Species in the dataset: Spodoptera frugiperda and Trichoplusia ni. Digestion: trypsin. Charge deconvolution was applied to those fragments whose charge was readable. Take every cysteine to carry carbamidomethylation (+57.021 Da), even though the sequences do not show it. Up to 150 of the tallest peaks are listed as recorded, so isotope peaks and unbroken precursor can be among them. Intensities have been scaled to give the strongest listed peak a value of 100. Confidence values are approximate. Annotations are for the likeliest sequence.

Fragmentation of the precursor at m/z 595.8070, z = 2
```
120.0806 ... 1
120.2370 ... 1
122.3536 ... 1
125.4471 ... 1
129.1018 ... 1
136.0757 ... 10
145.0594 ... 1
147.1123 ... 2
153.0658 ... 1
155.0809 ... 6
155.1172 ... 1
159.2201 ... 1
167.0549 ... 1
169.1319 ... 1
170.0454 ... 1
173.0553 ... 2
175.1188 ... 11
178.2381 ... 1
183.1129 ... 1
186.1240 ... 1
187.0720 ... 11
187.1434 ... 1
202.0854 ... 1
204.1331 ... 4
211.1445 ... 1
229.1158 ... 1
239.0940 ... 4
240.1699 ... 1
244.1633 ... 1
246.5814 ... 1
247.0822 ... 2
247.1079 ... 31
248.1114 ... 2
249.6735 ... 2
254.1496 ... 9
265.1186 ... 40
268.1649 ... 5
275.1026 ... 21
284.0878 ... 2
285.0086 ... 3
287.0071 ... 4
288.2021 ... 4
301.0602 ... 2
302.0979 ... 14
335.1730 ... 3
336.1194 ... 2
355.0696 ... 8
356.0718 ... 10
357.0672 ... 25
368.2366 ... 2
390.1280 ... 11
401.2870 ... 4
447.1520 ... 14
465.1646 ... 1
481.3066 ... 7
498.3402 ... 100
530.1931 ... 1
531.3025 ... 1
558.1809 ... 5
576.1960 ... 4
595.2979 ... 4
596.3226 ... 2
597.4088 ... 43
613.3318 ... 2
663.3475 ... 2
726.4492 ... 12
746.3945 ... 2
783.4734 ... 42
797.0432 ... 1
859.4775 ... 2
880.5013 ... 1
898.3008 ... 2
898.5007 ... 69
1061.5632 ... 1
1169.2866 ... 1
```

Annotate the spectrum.
498.3402 -> y4; 898.5007 -> y8; 597.4088 -> y5; 783.4734 -> y7; 265.1186 -> a2; 275.1026 -> b2-H2O; 302.0979 -> int(DGE); 447.1520 -> b4-H2O; 726.4492 -> y6; 390.1280 -> b3-H2O; 175.1188 -> y1; 187.0720 -> int(GE); 136.0757 -> immonium Y; 576.1960 -> b5-H2O; 288.2021 -> y2; 401.2870 -> y3; 284.0878 -> int(DGE-H2O); 173.0553 -> int(DG); 336.1194 -> int(YDG); 465.1646 -> b4; 1061.5632 -> y9; 211.1445 -> int(PL); 145.0594 -> int(DG-CO)

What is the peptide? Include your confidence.
EYDGEVPLIR - 99%

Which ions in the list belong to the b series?
b4.

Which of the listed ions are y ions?
y1, y2, y3, y4, y5, y6, y7, y8 and y9.